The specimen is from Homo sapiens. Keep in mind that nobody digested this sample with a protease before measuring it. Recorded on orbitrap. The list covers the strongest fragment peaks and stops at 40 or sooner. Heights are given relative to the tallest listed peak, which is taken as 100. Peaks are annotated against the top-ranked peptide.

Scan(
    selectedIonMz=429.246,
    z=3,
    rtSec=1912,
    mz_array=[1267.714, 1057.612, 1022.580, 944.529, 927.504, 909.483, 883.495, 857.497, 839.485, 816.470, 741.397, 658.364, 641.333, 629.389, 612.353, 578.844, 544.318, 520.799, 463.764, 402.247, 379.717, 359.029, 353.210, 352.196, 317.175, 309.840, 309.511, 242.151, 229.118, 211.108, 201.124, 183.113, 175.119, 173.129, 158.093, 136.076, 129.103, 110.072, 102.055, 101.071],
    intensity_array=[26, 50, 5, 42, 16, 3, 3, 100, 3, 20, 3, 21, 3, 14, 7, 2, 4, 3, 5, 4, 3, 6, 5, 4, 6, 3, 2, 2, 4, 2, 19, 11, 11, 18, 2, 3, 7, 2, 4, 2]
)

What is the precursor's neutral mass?
The m/z less the proton mass (1.00728), all multiplied by 3, is 1284.716 Da.

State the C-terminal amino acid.
Arginine, R.

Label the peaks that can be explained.
y8 1057.612, y7 944.529, y6 816.470, a2 201.124, y7-NH3 927.504, y1 175.119, y7-H2O++ 463.764, y8+++ 353.210, y5++ 352.196, b2 229.118, a1 102.055, y8-NH3++ 520.799, Imm-Q 101.071, y9++ 578.844, internal-IQ 242.151, y1-NH3 158.093, b2-H2O 211.108

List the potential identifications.
1. EVIQLKERDR [0.99]